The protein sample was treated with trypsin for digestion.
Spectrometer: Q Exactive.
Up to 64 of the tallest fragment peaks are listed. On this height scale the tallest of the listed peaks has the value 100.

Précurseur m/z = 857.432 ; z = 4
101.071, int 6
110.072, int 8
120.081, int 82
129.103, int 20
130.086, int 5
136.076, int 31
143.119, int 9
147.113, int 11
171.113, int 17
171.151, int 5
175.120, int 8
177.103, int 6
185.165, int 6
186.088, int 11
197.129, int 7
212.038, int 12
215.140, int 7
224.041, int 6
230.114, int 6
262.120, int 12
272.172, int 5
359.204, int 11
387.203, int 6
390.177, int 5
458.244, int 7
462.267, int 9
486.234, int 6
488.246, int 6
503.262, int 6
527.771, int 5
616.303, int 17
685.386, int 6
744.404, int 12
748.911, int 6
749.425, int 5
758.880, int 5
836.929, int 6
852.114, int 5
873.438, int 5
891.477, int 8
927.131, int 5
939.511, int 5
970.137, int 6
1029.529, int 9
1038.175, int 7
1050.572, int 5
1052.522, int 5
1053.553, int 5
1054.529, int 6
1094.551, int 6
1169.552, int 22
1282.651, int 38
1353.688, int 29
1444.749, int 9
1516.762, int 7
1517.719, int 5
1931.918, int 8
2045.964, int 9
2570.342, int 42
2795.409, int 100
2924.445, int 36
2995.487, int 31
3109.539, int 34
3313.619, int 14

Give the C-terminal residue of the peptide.
Residue: arginine (R).

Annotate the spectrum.
imm. Q 101.071; imm. F 120.081; imm. Y 136.076; a2+ 143.119; b2+ 171.113; y1+ 175.120; NA internal 186.088; PV internal 197.129; TQ internal 230.114; FN internal 262.120; y2+ 272.172; y3+ 359.204; GFNA internal 390.177; b5-NH3+ 486.234; y4+ 488.246; b5+ 503.262; y8++ 527.771; y5+ 616.303; y6+ 744.404; y12++ 758.880; y14++ 873.438; y7+ 891.477; b28+++ 1052.522; y8+ 1054.529; y9+ 1169.552; y10+ 1282.651; y11+ 1353.688; y12+ 1516.762; y16+ 1931.918; y17+ 2045.964; y24+ 2795.409; y25+ 2924.445; y26+ 2995.487; y27+ 3109.539; y29+ 3313.619

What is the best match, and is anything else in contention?
#1 LGFNAEPVRLGQVNGETQYALDYFKQESPR: 99%